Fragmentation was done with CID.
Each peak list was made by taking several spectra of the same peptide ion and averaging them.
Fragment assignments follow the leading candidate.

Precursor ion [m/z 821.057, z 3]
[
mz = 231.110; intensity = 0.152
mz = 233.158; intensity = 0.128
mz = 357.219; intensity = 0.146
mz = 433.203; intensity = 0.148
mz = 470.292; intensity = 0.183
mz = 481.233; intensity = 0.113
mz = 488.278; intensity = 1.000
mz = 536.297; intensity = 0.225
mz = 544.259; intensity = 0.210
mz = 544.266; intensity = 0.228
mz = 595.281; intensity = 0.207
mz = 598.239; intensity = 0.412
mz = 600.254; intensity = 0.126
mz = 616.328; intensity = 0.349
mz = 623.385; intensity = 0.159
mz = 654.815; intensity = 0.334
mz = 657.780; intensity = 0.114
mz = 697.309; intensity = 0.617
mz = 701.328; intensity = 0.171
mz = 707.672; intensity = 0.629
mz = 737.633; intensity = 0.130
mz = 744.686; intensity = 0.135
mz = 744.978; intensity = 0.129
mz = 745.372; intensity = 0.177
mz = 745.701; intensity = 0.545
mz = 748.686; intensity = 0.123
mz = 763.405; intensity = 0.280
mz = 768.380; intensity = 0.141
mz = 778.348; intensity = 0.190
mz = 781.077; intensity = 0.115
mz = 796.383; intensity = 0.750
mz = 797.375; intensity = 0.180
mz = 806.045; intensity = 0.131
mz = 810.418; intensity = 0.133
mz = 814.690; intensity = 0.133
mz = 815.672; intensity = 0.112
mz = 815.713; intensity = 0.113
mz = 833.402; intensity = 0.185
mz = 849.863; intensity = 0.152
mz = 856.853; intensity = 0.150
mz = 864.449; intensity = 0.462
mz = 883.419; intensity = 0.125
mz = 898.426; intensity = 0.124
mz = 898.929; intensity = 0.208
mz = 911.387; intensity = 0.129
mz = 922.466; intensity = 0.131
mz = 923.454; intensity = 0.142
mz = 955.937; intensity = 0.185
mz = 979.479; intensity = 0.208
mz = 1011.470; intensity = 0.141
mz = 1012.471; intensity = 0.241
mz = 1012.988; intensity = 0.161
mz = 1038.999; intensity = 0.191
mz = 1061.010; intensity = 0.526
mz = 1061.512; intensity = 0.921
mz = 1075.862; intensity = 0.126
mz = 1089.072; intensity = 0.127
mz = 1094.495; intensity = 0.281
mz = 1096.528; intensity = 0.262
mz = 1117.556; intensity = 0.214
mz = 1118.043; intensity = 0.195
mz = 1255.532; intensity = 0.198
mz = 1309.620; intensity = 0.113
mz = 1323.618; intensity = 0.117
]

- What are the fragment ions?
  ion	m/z
y4	488.278
y5 +Q	616.328
y6 +F	763.405
y7 +T	864.449
y8 +D	979.479
y9 +D	1094.495
y14^2	833.402
b5	598.239
b6 +V	697.309
b7 +V	796.383
b8 +S	883.419
b9 +Q	1011.470
y8-18^2	481.233
y10-18^2	595.281
y16-18^2	923.454
b7-18	778.348
a7	768.380
internal-FDAV	433.203
b7 iso1	797.375

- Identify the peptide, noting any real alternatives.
  YTFDAVVSQQDLDDTFQPPFK
Estimated confidence: very strong

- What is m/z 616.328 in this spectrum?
  The ion observed at m/z 616.328 is y5. It represents the last 5 residues (QPPFK), charge 1+.

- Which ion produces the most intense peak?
  m/z 488.278: y4, the last 4 residues (PPFK), charge 1+.